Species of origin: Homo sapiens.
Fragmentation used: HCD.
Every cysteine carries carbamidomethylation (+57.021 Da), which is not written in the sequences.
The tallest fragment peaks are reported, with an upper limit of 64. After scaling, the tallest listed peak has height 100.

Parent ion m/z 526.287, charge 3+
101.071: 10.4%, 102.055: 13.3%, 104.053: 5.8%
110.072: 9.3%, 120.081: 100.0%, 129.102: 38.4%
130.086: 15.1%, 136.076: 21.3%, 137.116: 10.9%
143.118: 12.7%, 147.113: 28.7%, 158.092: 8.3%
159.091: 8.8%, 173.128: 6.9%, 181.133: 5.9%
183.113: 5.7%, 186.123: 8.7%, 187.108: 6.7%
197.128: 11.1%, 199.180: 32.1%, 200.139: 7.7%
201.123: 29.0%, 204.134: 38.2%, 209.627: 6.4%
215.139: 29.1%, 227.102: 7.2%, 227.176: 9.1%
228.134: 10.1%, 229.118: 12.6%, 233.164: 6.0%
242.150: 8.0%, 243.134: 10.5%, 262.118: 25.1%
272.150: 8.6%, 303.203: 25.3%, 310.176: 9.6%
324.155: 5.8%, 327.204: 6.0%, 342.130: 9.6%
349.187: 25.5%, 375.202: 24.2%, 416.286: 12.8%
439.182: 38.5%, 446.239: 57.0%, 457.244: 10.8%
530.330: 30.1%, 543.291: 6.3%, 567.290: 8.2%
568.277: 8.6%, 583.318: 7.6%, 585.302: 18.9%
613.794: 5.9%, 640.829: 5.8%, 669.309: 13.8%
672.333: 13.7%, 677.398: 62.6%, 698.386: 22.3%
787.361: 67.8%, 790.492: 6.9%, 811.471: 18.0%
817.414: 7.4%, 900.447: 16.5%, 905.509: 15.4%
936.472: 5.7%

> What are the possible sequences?
KGYPPEDIFNLVGK
Estimated probability: 0.99

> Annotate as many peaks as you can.
imm. F: 120.08
b7: 787.36
y6: 677.40
b4: 446.24
internal PPED: 439.18
y1-H2O: 129.10
y2: 204.13
y5: 530.33
internal DI-CO: 201.12
y1: 147.11
b3: 349.19
y3: 303.20
internal FN: 262.12
internal IFN: 375.20
imm. Y: 136.08
b8: 900.45
y8: 905.51
y1-NH3: 130.09
b6: 672.33
imm. E: 102.06
y4: 416.29
internal DI: 229.12
internal NL: 228.13
internal PED: 342.13
b2: 186.12
b5++: 272.15
internal NL-CO: 200.14
internal PE: 227.10
y2-NH3: 187.11
b5: 543.29
internal NLV: 327.20
internal PPE: 324.16